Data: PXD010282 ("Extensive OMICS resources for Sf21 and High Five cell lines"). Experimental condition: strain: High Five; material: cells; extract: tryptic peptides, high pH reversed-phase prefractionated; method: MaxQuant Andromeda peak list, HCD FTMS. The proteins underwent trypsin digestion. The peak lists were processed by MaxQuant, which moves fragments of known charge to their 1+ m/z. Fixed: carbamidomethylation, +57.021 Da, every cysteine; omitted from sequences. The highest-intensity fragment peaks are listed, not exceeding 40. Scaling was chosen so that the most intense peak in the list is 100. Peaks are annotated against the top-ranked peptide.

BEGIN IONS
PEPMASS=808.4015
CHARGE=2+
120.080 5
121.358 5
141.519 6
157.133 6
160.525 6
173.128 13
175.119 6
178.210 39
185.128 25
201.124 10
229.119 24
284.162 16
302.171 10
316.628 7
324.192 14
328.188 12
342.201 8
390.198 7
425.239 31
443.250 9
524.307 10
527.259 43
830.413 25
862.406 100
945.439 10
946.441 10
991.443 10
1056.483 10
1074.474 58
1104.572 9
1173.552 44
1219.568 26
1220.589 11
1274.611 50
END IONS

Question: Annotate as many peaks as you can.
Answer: y3+ +NEK 390.198 | y4+ +H 527.259 | y7+ +FGV 830.413 | y8+ +D 945.439 | y9+ +E 1074.474 | y10+ +V 1173.552 | y11+ +T 1274.611 | b2+ +[+42.0106]-VS 229.119 | b3+ +L 342.201 | b4+ +T 443.250 | y9-H2O+ 1056.483 | b3-H2O+ 324.192 | b4-H2O+ 425.239 | b5-H2O+ 524.307 | a2+ 201.124 | internal SLT-H2O 284.162 | internal SLT 302.171 | imm F 120.080 | y8+ 13C 946.441

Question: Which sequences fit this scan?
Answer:
1) [+42.0106]-VSLTVEDFGVHNEK | 99%

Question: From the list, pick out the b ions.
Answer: b2, b3 and b4.

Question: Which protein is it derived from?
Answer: Aldose 1-epimerase (LOC113500021, A0A7E5W734, Trichoplusia ni), residues 2 to 15.